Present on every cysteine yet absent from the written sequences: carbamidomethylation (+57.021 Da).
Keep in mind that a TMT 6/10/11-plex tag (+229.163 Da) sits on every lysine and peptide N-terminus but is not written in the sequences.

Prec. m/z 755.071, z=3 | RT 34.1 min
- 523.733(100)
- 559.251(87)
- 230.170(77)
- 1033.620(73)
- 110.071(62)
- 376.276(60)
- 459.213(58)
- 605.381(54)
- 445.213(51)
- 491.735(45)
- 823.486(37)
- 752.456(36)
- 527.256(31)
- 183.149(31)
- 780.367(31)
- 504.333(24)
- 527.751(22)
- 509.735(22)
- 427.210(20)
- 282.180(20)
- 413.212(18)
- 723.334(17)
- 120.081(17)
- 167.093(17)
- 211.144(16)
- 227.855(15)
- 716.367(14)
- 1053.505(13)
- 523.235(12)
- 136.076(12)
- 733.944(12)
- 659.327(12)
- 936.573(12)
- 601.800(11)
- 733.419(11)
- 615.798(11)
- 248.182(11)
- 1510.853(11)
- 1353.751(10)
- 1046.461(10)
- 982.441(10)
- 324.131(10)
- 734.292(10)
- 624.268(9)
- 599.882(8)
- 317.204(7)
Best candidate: SCM(ox)VGHEALPLAFTQK
Match probability: 99%
Next best: none
Share of listed intensity explained: 70% | Specificity: one end was not made by the enzyme
Explained peaks: y1 (376.276), y2 (504.333), y3 (605.381), y4 (752.456), y5 (823.486), y6 (936.573), y7 (1033.620), b1 (317.204), b3 (624.268), b4 (723.334), b5 (780.367), b6^2 (459.213), b7 (1046.461), b7^2 (523.733), b8^2 (559.251), b9^2 (615.798), y11-18^2 (733.419), b8-64 (1053.505), int(LP-28) (183.149), int(LP) (211.144), int(ALP) (282.180), int(GHE) (324.131), imm. H (110.071), imm. F (120.081), whole tag (230.170)

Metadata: Organism: Homo sapiens. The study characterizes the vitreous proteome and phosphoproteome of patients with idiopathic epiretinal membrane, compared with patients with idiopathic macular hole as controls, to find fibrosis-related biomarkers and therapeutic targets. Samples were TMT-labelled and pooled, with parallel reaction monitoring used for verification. Recorded for this sample: material: vitreous humor. The digesting enzyme was trypsin. Acquired on Orbitrap Exploris 480 with HCD.